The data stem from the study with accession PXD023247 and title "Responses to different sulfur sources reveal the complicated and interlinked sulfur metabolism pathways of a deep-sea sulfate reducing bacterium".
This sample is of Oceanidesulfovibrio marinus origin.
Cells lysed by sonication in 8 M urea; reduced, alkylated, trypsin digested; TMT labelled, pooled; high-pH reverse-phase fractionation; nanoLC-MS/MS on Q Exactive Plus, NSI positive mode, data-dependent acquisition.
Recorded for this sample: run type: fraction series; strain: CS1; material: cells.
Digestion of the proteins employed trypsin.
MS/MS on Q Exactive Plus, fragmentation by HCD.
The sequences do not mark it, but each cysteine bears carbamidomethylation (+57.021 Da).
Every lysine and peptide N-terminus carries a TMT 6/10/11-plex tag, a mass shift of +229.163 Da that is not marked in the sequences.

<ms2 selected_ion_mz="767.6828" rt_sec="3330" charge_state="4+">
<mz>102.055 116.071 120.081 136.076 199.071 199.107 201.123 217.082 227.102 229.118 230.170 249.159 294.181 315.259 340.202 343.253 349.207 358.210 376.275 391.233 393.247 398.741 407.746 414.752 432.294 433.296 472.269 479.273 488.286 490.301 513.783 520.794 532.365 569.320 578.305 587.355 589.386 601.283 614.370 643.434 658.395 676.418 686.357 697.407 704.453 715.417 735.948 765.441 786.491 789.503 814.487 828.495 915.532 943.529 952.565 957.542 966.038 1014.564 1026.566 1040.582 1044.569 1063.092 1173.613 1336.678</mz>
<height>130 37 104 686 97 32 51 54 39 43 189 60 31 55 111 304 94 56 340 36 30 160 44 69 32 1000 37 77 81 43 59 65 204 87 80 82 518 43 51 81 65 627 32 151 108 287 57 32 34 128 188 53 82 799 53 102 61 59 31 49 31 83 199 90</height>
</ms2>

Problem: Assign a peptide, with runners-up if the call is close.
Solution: IPSSTVEPPPPVVAGLESEYISGVGK
Posterior probability: 0.99
Next best: n/a

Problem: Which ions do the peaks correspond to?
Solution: 102.055 imm E, 136.076 imm Y, 199.071 int. ES-H2O, 199.107 int. EP-CO, 201.123 int. TV, 217.082 int. ES, 227.102 int. EP, 229.118 int. VE, 230.170 tag ion, 294.181 int. PPV, 315.259 a1, 343.253 b1, 376.275 y1, 391.233 int. PPPV, 393.247 int. PPVV, 433.296 y2, 488.286 int. PPPPV, 490.301 int. PPPVV, 532.365 y3, 587.355 int. PPPPVV, 589.386 y4, 601.283 int. PSSTVE, 614.370 b4, 676.418 y5, 697.407 b5-H2O, 715.417 b5, 786.491 a6, 789.503 y6, 814.487 b6, 915.532 a7, 943.529 b7, 952.565 y7, 966.038 y17++, 1014.564 y18++, 1040.582 b8, 1063.092 y19++

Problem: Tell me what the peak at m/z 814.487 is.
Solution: The peak at m/z 814.487 is b6: the first 6 residues (IPSSTV), charge 1+.